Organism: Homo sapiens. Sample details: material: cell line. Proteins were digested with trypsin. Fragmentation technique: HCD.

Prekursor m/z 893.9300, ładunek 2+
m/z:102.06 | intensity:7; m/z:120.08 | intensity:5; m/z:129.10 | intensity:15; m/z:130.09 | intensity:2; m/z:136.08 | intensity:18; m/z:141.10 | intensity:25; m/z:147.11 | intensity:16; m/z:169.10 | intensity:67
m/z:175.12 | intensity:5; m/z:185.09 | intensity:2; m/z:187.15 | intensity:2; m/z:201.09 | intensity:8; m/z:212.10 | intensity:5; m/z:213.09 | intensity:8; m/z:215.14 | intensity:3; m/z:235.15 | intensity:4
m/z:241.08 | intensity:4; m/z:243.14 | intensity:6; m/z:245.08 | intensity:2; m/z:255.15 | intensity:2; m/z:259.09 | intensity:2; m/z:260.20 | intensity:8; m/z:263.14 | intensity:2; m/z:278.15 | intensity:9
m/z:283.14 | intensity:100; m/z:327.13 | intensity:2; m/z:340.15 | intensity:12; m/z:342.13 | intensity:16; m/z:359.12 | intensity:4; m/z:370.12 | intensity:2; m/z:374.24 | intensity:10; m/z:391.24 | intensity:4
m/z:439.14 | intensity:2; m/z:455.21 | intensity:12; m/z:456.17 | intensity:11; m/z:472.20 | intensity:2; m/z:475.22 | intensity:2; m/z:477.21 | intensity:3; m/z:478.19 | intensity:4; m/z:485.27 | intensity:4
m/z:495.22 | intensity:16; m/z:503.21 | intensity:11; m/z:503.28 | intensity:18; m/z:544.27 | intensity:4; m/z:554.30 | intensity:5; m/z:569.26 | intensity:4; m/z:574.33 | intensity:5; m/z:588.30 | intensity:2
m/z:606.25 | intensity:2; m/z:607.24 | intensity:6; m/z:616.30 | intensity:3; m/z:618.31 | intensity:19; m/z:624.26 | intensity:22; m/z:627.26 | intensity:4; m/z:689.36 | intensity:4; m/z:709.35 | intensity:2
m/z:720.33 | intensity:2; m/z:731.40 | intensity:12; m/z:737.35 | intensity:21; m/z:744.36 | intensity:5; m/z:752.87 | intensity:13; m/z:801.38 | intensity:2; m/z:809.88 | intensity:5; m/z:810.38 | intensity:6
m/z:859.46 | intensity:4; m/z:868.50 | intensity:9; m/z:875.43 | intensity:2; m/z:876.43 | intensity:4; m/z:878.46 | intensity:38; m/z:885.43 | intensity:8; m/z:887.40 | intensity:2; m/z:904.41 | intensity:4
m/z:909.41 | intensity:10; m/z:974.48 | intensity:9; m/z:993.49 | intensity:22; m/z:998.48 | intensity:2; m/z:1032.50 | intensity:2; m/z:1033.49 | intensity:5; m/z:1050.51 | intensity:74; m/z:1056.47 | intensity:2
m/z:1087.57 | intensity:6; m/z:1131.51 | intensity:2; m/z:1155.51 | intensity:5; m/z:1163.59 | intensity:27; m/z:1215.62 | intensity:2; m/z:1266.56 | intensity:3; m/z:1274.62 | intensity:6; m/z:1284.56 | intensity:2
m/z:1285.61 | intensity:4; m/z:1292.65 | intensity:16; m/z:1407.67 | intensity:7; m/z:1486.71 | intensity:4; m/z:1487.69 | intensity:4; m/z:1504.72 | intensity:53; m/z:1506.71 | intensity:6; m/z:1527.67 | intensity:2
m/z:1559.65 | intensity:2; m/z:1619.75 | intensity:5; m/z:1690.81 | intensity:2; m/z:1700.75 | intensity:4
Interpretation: PANPDEIGN[Deamidated]FIDENLK
Confidence: secure, 99%
PTMs: deamidation on N9
Calculated mass: 1785.8421 Da
Bond coverage: 14 of 15
Neutral mass: 1785.845 Da
Peak annotations:
283.14,b3
1050.51,y9
169.10,b2
1504.72,y13
878.46,y7
1163.59,y10
141.10,a2
624.26,b6
993.49,y8
737.35,b7
618.31,y5
503.28,y4
342.13,int. PDE
147.11,y1
495.22,b5
1292.65,y11
129.10,y1-H2O
752.87,y13^2+
731.40,y6
455.21,int. PDEI
456.17,int. NPDE
374.24,y3
909.41,b9
260.20,y2
213.09,int. PD
1407.67,y12
102.06,E immonium
243.14,int. EI
810.38,y14^2+ isotope
607.24,b6-NH3
1274.62,y11-H2O
809.88,y14^2+
212.10,int. NP
1033.49,y9-NH3
120.08,F immonium
478.19,b5-NH3
485.27,y4-H2O
359.12,int. DEN
627.26,int. PDEIGN[Deamidated]
1487.69,y13-NH3
1486.71,y13-H2O
215.14,int. EI-CO
477.21,b5-H2O
1266.56,b12-H2O
130.09,y1-NH3
606.25,b6-H2O
720.33,b7-NH3
709.35,a7
1527.67,b14
185.09,int. PD-CO
255.15,a3
801.38,y14-NH3^2+
1032.50,y9-H2O
472.20,int. IDEN
327.13,int. NPD
245.08,int. DE
1056.47,b10